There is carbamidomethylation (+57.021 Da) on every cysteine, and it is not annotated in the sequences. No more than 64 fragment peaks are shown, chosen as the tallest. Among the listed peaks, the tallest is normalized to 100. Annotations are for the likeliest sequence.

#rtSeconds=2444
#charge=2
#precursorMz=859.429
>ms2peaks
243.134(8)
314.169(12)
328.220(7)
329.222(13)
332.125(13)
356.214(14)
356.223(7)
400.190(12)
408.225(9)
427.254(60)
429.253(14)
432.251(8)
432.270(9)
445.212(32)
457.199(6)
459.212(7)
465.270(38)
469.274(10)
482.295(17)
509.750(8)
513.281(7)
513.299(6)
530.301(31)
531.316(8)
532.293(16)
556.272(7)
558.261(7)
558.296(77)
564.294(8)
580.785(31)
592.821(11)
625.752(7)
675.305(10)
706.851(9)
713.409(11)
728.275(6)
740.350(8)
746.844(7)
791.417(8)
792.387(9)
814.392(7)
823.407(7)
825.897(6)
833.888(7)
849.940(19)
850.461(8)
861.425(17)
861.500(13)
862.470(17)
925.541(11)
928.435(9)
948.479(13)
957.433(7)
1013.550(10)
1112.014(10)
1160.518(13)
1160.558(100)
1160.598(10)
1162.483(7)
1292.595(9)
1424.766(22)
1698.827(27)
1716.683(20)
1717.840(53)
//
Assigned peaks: 1160.56 y12, 558.30 b5, 427.25 b4, 1717.84 p, 445.21 int(LEAM), 530.30 a5, 580.79 y12²⁺, 356.21 b3, 332.13 int(EAM), 948.48 y10, 314.17 int(LEA), 928.44 b9, 432.25 y4, 328.22 a3
Match: ILEAMPDGTGVAMIDGK
Conf.: 90%
Other candidates: none in contention
PTMs: none | Backbone bonds with an ion: 6 of 16 | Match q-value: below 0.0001 | Observed mass: 1716.843 Da | Residues the ladder does not order: I1-E3, P6-D7, G8-T9, G10-M13, I14-K17

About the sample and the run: Sample organism: Caulobacter vibrioides NA1000. Experimental condition: strain: NA1000; medium: PYE. The sample was digested using trypsin. Run on timsTOF Pro.